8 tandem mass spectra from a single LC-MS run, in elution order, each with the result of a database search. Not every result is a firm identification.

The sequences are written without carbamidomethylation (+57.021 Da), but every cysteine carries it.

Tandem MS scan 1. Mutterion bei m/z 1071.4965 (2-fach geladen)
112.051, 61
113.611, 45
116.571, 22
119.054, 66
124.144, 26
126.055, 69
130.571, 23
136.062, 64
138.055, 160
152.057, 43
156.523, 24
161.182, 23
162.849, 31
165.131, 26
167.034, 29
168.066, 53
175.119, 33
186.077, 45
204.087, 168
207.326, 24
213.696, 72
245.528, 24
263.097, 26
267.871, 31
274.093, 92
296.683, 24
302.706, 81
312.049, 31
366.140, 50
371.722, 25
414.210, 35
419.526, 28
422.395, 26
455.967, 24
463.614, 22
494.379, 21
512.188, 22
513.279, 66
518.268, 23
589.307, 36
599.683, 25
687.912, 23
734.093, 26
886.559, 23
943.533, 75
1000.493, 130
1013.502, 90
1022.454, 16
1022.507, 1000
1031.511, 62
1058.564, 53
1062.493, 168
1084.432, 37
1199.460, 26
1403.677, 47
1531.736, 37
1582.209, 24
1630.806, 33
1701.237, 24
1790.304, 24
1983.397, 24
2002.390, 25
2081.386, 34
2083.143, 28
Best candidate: S[Phospho]RTSVQTEDDQLIAGQSAR
Probability correct: 70%
Alternative assignments: SRTS[Phospho]VQTEDDQLIAGQSAR [15%]; SRT[Phospho]SVQTEDDQLIAGQSAR [5%]
Localization is not certain.
Explained peaks (best match):
175.119 → y1
518.268 → y5
589.307 → y6
943.533 → y9
1058.564 → y10
1403.677 → y13
1531.736 → y14
1630.806 → y15
512.188 → b4
1084.432 → b9
1199.460 → b10
414.210 → b4-H3PO4
513.279 → b5-H3PO4
1022.507 → precursor-H3PO4^2
1062.493 → precursor-H2O^2

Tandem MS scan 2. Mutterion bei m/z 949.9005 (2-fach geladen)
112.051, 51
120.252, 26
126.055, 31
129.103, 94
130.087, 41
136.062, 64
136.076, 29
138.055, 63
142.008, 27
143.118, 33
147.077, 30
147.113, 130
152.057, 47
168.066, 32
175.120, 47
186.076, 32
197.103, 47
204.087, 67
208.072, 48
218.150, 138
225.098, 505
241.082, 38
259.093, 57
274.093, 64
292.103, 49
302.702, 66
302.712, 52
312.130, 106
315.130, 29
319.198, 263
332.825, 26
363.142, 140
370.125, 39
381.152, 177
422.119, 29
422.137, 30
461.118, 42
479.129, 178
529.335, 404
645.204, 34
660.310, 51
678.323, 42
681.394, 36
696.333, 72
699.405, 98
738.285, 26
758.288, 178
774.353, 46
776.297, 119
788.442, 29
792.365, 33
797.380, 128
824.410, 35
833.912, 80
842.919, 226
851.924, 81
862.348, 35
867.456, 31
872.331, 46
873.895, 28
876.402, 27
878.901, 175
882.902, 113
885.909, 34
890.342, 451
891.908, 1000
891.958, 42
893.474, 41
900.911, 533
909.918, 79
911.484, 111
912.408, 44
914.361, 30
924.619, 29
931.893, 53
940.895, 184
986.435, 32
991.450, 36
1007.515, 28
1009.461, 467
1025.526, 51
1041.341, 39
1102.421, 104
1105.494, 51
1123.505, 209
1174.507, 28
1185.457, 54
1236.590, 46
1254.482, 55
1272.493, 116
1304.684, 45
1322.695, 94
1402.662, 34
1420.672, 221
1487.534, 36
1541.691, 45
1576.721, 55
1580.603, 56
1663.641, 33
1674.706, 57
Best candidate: SHSS[Phospho]PSLNPDTS[Phospho]PITAK
Probability correct: 98%
Explained peaks:
147.113 → y1
218.150 → y2
319.198 → y3
529.335 → y5
696.333 → y6
797.380 → y7
912.408 → y8
1009.461 → y9
1123.505 → y10
1236.590 → y11
1420.672 → y13
1674.706 → y15
225.098 → b2
312.130 → b3
479.129 → b4
776.297 → b7
890.342 → b8
1102.421 → b10
1580.603 → b14
129.103 → y1-H2O
130.087 → y1-NH3
699.405 → y7-H3PO4
911.484 → y9-H3PO4
991.450 → y9-H2O
1025.526 → y10-H3PO4
1322.695 → y13-H3PO4
1402.662 → y13-H2O
1576.721 → y15-H3PO4
381.152 → b4-H3PO4
461.118 → b4-H2O
645.204 → b6-H2O
678.323 → b7-H3PO4
758.288 → b7-H2O
792.365 → b8-H3PO4
872.331 → b8-H2O
1105.494 → b11-H3PO4
1185.457 → b11-H2O
1272.493 → b12-H3PO4
1663.641 → b15-H2O
197.103 → a2
862.348 → a8
900.911 → precursor-H3PO4^2
940.895 → precursor-H2O^2

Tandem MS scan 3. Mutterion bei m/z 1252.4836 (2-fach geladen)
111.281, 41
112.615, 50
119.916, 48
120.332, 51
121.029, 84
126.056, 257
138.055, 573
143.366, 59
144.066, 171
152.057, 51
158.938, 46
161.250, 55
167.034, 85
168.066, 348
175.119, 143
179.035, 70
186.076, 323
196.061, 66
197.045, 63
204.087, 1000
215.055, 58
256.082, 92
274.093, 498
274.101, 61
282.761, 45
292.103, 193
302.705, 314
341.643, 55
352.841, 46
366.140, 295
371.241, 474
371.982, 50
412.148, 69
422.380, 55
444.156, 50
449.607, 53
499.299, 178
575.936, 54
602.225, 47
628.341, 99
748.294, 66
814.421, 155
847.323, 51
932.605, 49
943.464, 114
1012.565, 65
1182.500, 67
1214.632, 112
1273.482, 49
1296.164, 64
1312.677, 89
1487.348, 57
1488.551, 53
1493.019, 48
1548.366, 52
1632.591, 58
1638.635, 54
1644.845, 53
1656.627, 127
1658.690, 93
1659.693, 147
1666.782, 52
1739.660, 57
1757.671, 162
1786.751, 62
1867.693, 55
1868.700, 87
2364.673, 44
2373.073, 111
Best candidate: SADCSVQTDDEDS[Phospho]AEWEQPVR
Probability correct: 75%
Alternative assignments: SADCSVQT[Phospho]DDEDSAEWEQPVR [10%]
Localization is not certain.
Explained peaks (best match):
175.119 → y1
371.241 → y3
499.299 → y4
628.341 → y5
814.421 → y6
943.464 → y7
274.101 → b3
748.294 → b7
1658.690 → y14-H3PO4
1739.660 → y14-NH3
1786.751 → y15-H3PO4
1867.693 → y15-NH3
602.225 → b6-H2O
1659.693 → y14-H3PO4 isotope
1868.700 → y15-NH3 isotope

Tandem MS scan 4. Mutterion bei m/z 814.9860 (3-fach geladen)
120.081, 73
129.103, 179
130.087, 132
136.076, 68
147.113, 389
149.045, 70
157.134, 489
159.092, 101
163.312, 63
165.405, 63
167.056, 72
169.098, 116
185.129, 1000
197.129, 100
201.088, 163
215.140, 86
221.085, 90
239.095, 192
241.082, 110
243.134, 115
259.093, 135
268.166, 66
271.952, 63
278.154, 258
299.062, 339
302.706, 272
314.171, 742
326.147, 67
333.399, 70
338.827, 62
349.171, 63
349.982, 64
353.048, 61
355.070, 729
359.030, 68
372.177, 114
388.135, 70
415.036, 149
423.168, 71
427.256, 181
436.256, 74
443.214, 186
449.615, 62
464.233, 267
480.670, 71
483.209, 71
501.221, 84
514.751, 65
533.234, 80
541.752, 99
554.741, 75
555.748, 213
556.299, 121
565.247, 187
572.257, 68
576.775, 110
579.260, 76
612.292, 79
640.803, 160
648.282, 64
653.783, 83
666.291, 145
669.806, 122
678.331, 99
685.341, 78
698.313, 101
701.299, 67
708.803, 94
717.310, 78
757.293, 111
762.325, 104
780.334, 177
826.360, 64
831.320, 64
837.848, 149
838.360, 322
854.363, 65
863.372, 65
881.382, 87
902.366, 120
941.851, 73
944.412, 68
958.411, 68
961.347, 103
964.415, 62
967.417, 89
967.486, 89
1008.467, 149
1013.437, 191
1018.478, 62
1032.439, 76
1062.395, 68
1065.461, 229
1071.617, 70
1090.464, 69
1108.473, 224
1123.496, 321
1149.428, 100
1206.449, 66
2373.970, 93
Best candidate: IAELEEEQS[Phospho]QGST[Phospho]TNSDWMK
Probability correct: 45%
Alternative assignments: IAELEEEQS[Phospho]QGSTT[Phospho]NSDWMK [40%]; IAELEEEQS[Phospho]QGS[Phospho]TTNSDWMK [10%]
Localization is not certain.
Explained peaks (best match):
147.113 → y1
278.154 → y2
464.233 → y3
579.260 → y4
666.291 → y5
780.334 → y6
881.382 → y7
1062.395 → y8
1149.428 → y9
1206.449 → y10
185.129 → b2
314.171 → b3
427.256 → b4
556.299 → b5
685.341 → b6
129.103 → y1-H2O
130.087 → y1-NH3
648.282 → y5-H2O
762.325 → y6-H2O
863.372 → y7-H2O
964.415 → y8-H3PO4
1108.473 → y10-H3PO4
554.741 → y10-H3PO4^2
157.134 → a2
372.177 → internal ELE
388.135 → internal EEE
443.214 → internal AELE
501.221 → internal ELEE
159.092 → imm(W)

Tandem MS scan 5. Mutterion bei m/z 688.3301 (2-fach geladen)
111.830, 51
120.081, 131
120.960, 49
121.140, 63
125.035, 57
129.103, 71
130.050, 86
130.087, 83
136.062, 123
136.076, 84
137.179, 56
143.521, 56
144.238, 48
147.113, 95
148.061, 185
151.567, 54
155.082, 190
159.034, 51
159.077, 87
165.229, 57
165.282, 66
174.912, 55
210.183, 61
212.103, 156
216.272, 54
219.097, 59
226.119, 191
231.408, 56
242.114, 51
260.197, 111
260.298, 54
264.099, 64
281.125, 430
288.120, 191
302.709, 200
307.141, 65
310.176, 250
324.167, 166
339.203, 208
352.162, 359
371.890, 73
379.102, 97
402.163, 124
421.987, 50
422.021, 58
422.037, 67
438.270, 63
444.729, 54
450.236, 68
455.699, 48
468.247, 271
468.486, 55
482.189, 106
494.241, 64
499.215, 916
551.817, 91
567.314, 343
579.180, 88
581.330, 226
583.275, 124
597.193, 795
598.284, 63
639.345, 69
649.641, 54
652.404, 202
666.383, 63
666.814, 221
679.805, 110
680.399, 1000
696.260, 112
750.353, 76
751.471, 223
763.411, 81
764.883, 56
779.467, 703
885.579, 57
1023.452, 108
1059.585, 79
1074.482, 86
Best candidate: GT[Phospho]AEELKEKYK
Probability correct: 85%
Explained peaks:
147.113 → y1
310.176 → y2
438.270 → y3
567.314 → y4
129.103 → y1-H2O
130.087 → y1-NH3
339.203 → y5-H2O^2
212.103 → b3-H3PO4
583.275 → b6-H3PO4
639.345 → precursor-H3PO4^2
679.805 → precursor-NH3^2
136.076 → imm(Y)

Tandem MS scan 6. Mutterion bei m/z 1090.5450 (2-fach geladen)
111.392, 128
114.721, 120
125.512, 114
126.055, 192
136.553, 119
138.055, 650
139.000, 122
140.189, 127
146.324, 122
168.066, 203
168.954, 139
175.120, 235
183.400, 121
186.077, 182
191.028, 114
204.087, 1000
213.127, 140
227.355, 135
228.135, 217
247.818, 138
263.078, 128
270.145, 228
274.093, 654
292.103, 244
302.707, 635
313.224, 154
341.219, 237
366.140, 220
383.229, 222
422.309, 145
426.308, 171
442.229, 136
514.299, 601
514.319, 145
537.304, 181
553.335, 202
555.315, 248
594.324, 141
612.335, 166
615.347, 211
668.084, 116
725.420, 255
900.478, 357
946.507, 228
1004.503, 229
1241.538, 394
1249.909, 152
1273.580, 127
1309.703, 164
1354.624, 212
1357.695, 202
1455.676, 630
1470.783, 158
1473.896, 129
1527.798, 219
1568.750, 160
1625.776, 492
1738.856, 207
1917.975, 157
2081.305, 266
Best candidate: TAPTALGITLSSS[Phospho]PTSTPELR
Probability correct: 80%
Alternative assignments: TAPTALGITLSS[Phospho]SPTSTPELR [15%]; TAPTALGITLS[Phospho]SSPTSTPELR [5%]
Localization is not certain.
Explained peaks (best match):
175.120 → y1
514.299 → y4
615.347 → y5
900.478 → y8
1241.538 → y11
1354.624 → y12
1455.676 → y13
1568.750 → y14
1625.776 → y15
1738.856 → y16
1004.503 → y19^2
270.145 → b3
442.229 → b5
555.315 → b6
612.335 → b7
725.420 → b8
1357.695 → y13-H3PO4
1470.783 → y14-H3PO4
1527.798 → y15-H3PO4
537.304 → b6-H2O
594.324 → b7-H2O
383.229 → internal PTAL
553.335 → internal PTALGI

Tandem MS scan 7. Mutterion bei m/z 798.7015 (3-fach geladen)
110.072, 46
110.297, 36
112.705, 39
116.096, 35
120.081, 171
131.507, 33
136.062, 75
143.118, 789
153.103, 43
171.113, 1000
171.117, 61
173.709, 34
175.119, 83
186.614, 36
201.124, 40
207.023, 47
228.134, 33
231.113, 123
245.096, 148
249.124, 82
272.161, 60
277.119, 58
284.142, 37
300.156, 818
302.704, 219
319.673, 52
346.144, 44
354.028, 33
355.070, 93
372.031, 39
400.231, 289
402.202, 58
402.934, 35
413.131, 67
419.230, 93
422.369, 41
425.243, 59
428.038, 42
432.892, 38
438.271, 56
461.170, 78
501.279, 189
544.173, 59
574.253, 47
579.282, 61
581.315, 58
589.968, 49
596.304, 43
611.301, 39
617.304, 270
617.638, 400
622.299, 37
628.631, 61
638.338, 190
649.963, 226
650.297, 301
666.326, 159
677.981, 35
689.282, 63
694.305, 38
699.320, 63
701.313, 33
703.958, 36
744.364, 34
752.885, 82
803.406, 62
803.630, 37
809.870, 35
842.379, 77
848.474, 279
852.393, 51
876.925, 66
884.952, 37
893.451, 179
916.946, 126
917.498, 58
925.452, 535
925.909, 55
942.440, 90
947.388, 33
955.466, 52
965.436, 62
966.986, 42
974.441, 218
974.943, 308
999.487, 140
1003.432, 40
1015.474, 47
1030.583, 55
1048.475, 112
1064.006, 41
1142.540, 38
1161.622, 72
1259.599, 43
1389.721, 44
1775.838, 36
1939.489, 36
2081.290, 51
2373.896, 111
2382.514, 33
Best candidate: GLEFPM[Oxidation]TDLDMLS[Phospho]PIHTPQR
Probability correct: 99%
Explained peaks:
175.119 → y1
400.231 → y3
501.279 → y4
638.338 → y5
319.673 → y5^2
848.474 → y7
1015.474 → y8
1259.599 → y10
744.364 → y12^2
852.393 → y14^2
925.909 → y15^2
974.441 → y16^2
171.113 → b2
300.156 → b3
917.498 → y8-H3PO4
1030.583 → y9-H3PO4
1161.622 → y10-H3PO4
581.315 → y10-H3PO4^2
1389.721 → y12-H3PO4
752.885 → y13-H3PO4^2
803.406 → y14-H3PO4^2
876.925 → y15-H3PO4^2
925.452 → y16-H3PO4^2
942.440 → y16-CH4SO^2
965.436 → y16-H2O^2
153.103 → b2-H2O
143.118 → a2
272.161 → a3
245.096 → internal PM[Oxidation]
249.124 → internal EF-CO
277.119 → internal EF
346.144 → internal PM[Oxidation]T
461.170 → internal PM[Oxidation]TD
574.253 → internal PM[Oxidation]TDL
689.282 → internal PM[Oxidation]TDLD
110.072 → imm(H)
120.081 → imm(F)
974.943 → y16^2 isotope

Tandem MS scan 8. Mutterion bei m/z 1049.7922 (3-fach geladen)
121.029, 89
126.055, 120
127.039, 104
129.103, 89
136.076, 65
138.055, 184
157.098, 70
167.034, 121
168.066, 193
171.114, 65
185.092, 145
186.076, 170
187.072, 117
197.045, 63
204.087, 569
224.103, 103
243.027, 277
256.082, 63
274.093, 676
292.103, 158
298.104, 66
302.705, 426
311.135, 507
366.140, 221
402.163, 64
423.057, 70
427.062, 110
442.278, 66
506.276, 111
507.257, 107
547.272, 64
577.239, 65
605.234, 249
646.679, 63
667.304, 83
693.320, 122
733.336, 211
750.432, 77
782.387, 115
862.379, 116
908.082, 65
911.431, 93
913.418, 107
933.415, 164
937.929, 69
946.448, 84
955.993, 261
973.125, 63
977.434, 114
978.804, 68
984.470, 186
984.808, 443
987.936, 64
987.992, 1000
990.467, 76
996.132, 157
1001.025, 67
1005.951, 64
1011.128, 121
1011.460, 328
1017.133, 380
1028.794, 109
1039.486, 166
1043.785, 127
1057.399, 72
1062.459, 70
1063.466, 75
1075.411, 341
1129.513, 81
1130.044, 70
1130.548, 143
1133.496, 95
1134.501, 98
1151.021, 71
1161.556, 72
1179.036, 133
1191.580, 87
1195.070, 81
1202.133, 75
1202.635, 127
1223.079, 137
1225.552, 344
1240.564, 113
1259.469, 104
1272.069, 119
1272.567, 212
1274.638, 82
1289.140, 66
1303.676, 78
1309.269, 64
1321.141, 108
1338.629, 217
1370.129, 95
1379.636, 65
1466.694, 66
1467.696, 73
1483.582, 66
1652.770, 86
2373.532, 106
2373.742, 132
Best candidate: SPGS[Phospho]PVGEGTGS[Phospho]PPKWQIGEQEFEALM[Oxidation]R
Probability correct: 65%
Alternative assignments: SPGS[Phospho]PVGEGT[Phospho]GSPPKWQIGEQEFEALM[Oxidation]R [10%]; S[Phospho]PGSPVGEGTGS[Phospho]PPKWQIGEQEFEALM[Oxidation]R [10%]
Localization is not certain.
Explained peaks (best match):
506.276 → y4
782.387 → y6
911.431 → y7
1039.486 → y8
1225.552 → y10
1338.629 → y11
1466.694 → y12
1652.770 → y13
987.992 → y16^2
1179.036 → y20^2
1272.069 → y22^2
1370.129 → y24^2
185.092 → b2
605.234 → b6
442.278 → y4-CH4SO
1161.556 → y10-CH4SO
1274.638 → y11-CH4SO
955.993 → y16-CH4SO^2
1130.044 → y20-H3PO4^2
1223.079 → y22-H3PO4^2
1321.141 → y24-H3PO4^2
224.103 → b3-H2O
311.135 → b4-H3PO4
507.257 → b6-H3PO4
693.320 → b8-H3PO4
1075.411 → b12-H3PO4
1005.951 → b20-H3PO4^2
1134.501 → b22-H3PO4^2
1272.567 → b24-H3PO4^2
157.098 → a2
577.239 → a6
1017.133 → precursor-H3PO4^3
1043.785 → precursor-H2O^3
750.432 → internal PPKWQI
1130.548 → y20-H3PO4^2 isotope
1467.696 → y12 isotope

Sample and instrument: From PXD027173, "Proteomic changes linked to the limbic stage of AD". The material is from Homo sapiens. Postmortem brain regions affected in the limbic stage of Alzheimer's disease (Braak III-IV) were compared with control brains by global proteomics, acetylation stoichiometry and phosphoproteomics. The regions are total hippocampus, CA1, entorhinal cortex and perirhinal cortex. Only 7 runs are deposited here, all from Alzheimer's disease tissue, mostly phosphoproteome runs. Recorded for this sample: material: brain tissue, hippocampal formation; clinical group: Alzheimer's disease (Braak stage III-IV); extract: Fe(III)-IMAC phosphopeptide enrichment. Protein cleavage by trypsin. MS instrument: Q Exactive HF | fragmentation: HCD.